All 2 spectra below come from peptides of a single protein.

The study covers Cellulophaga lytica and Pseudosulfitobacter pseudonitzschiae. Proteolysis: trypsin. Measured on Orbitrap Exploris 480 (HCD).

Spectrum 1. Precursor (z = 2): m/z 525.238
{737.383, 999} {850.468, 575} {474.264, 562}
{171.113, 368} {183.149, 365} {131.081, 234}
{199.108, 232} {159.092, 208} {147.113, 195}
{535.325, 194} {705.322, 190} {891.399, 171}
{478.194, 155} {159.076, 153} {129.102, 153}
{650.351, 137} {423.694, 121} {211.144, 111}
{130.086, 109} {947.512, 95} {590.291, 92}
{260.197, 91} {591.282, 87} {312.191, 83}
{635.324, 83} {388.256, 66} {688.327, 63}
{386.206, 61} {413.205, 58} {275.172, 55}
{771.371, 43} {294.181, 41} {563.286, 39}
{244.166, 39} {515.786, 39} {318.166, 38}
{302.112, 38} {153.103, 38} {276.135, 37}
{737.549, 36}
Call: SAWDWEQK (prob. 0.99)
Interpreted peaks: 131.081 (a2), 159.092 (W immonium), 147.113 (y1), 705.322 (y5), 891.399 (y6), 159.076 (b2), 129.102 (y1-H2O), 130.086 (y1-NH3), 590.291 (y4), 386.206 (y3-H2O), 275.172 (y2)
Probably co-isolated: TPISDFGAIK, charge 2, m/z 524.79; its peaks: 199.108 (b2), 260.197 (y2), 312.191 (b3), 388.256 (y4), 535.325 (y5), 650.351 (y6), 737.383 (y7), 850.468 (y8)

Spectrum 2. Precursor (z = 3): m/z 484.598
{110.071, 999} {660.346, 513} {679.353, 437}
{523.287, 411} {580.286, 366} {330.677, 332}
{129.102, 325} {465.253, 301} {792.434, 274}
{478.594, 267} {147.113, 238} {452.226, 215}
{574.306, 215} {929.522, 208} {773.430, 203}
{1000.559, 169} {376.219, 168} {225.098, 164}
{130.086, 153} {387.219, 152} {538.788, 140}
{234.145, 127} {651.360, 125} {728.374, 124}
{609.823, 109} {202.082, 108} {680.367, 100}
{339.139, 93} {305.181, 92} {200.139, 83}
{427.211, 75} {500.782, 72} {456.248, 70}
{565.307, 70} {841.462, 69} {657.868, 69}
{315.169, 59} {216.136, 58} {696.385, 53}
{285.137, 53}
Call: HSNIAGVIHFAASK (prob. 0.99)
Interpreted peaks: 110.071 (H immonium), 660.346 (y6), 679.353 (b7), 523.287 (y5), 580.286 (b6), 330.677 (y6^2), 129.102 (y1-H2O), 465.253 (b9^2), 792.434 (b8), 478.594 (p-H2O^3), 147.113 (y1), 452.226 (b4), 574.306 (b11^2), 929.522 (y9), 773.430 (y7), 1000.559 (y10), 376.219 (y4), 225.098 (b2), 130.086 (y1-NH3), 387.219 (y7^2), 538.788 (b10^2), 234.145 (y2), 651.360 (a7), 609.823 (b12^2), 202.082 (internal SN), 339.139 (b3), 305.181 (y3), 427.211 (internal HFAA), 500.782 (y10^2), 456.248 (b9-H2O^2), 657.868 (y13^2), 315.169 (internal SNI), 216.136 (y2-H2O), 285.137 (internal HF)

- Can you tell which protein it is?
  UDP-glucose 4-epimerase (Celly_1621, F0RAA1, Cellulophaga lytica).

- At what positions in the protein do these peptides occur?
  HSNIAGVIHFAASK (72-85), SAWDWEQK (328-335).

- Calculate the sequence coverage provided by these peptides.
  7%, that is 22 of 338 residues.